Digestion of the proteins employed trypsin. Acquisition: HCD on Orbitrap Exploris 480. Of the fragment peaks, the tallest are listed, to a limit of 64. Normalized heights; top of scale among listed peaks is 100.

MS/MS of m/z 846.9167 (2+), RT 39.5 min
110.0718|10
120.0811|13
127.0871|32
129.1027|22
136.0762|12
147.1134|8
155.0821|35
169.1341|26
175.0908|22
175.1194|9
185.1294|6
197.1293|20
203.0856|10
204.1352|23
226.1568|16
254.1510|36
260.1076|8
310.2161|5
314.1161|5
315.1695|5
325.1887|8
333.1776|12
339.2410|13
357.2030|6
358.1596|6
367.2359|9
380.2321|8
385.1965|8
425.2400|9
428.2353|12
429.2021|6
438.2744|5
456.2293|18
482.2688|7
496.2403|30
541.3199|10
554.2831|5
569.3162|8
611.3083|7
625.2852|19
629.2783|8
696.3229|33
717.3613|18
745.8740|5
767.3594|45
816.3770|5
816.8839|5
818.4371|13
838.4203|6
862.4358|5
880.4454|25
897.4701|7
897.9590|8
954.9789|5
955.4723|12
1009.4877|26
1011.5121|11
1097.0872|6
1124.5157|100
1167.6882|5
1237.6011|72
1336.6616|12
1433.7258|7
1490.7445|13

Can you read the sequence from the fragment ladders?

Precursor (2+) at m/z 846.9167: neutral mass 1691.819 Da.

Stepping through the y ions from the C-terminus, beginning from water plus a proton (19.018):
y1 147.1134: +128.0956 = K
y2 204.1352: +57.0218 = G
y3 333.1776: +129.0424 = E
y4 496.2403: +163.0627 = Y
y5 625.2852: +129.0449 = E
y6 696.3229: +71.0377 = A
y7 767.3594: +71.0365 = A
y8 880.4454: +113.0860 = L/I
y9 1009.4877: +129.0423 = E
y10 1124.5157: +115.0280 = D
y11 1237.6011: +113.0854 = L/I
y12 1336.6616: +99.0605 = V
y13 1433.7258: +97.0642 = P
y14 1490.7445: +57.0187 = G
Last y -> MH+ (whole peptide): 202.08 = possibly A + M, or C + V, or T + T (order not shown)

b series from the N-terminal end, starting value H+ (1.007):
b2 203.0856: +202.0783 = possibly A + M, or C + V, or D + S, or T + T (order not shown)
b3 260.1076: +57.0220 = G
b5 456.2293: +196.1217 = possibly P + V (order not shown)
b6 569.3162: +113.0869 = L/I

These singly charged ions give only part of the sequence: <gap 202.0783>GPVLDELAAEYEGK. Each L may be isoleucine.

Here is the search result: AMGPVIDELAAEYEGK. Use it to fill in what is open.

AM weighs 202.078, for the gap of 202.0783.
Calculated mass 1691.808 Da; observed 1691.819 Da.

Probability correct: 99%
Explained peaks: y(10) = 1124.52, y(11) = 1237.60, y(7) = 767.36, internal-GPV = 254.15, internal-GP = 155.08, y(6) = 696.32, internal-GP-28 = 127.09, y(4) = 496.24, internal-PV-28 = 169.13, y(9) = 1009.49, y(8) = 880.45, y(2) = 204.14, y(1)-18 = 129.10, a(2) = 175.09, internal-PV = 197.13, y(5) = 625.29, b(5) = 456.23, y(13)(2+) = 717.36, y(14) = 1490.74, y(3) = 333.18, a(5) = 428.24, y(12) = 1336.66, imm(Y) = 136.08, b(2) = 203.09, a(6) = 541.32, internal-PVID = 425.24, internal-GPVI = 367.24, y(1) = 147.11, b(3) = 260.11, b(6) = 569.32, y(13) = 1433.73, internal-IDE = 358.16, internal-LA = 185.13, internal-DELA = 429.20, internal-PVIDE = 554.28, y(3)-18 = 315.17, y(8)-18 = 862.44, internal-PVI = 310.22, y(14)(2+) = 745.87